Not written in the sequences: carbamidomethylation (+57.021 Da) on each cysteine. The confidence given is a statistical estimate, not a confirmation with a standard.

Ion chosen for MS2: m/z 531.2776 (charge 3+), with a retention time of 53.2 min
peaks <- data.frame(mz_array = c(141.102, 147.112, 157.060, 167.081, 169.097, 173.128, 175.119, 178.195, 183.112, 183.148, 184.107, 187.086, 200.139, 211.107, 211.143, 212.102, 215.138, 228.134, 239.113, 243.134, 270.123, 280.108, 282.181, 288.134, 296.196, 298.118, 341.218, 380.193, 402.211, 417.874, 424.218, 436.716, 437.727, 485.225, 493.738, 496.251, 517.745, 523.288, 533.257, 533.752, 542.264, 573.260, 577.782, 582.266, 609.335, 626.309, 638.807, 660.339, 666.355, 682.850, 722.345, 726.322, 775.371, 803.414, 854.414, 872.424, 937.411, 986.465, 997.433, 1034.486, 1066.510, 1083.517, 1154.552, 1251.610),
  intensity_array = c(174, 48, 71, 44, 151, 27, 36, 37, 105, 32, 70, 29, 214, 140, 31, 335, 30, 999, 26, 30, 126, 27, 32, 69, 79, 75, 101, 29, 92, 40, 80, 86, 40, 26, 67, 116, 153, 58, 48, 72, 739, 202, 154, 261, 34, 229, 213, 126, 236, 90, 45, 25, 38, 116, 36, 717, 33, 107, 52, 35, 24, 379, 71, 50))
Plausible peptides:
1. INLPAPNPDHVGGYK [almost certain, 99%]
Molecular formula: C72H110N20O21; Calculated monoisotopic mass: 1590.8154 Da; Mass error: -2.8 ppm; Explained intensity: 69%; Bond coverage: 11 of 14; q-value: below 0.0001; Protein: Electrogenic aspartate/glutamate antiporter SLC25A13, mitochondrial (SLC25A13, Q9UJS0); Species: Homo sapiens; Measured neutral mass: 1590.811 Da; Order not shown by the fragments: I1-N2, G12-Y14
Fragment annotation: 141.102 (internal PA-CO); 147.112 (y1); 169.097 (internal PA); 183.148 (internal LP-CO); 184.107 (internal PN-CO); 200.139 (a2); 211.107 (b2-NH3); 211.143 (internal LP); 212.102 (internal PN); 228.134 (b2); 282.181 (internal LPA); 341.218 (b3); 380.193 (internal PAPN); 417.874 (y12+++); 424.218 (y4); 436.716 (y8++); 485.225 (y9-NH3++); 493.738 (y9++); 523.288 (y5); 533.257 (y10-H2O++); 533.752 (y10-NH3++); 542.264 (y10++); 577.782 (y11++); 626.309 (y12++); 660.339 (y6); 682.850 (y13++); 775.371 (y7); 854.414 (y8-H2O); 872.424 (y8); 986.465 (y9); 1083.517 (y10); 1154.552 (y11); 1251.610 (y12)
Another precursor seems to contribute: EWIECAHGIGYTR (3+), giving 175.119 (y1); 496.251 (y4); 609.335 (y5); 666.355 (y6); 803.414 (y7); 1034.486 (y9)

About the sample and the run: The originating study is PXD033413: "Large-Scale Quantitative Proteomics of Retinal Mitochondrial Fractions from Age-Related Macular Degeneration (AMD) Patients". Derived from Homo sapiens. The sample: material: retinal pigment epithelium, organelle-enriched fraction; clinical group: no AMD (Minnesota Grading System stage 1). Peptides were generated by digestion with trypsin. MS/MS acquired on Orbitrap Fusion Lumos.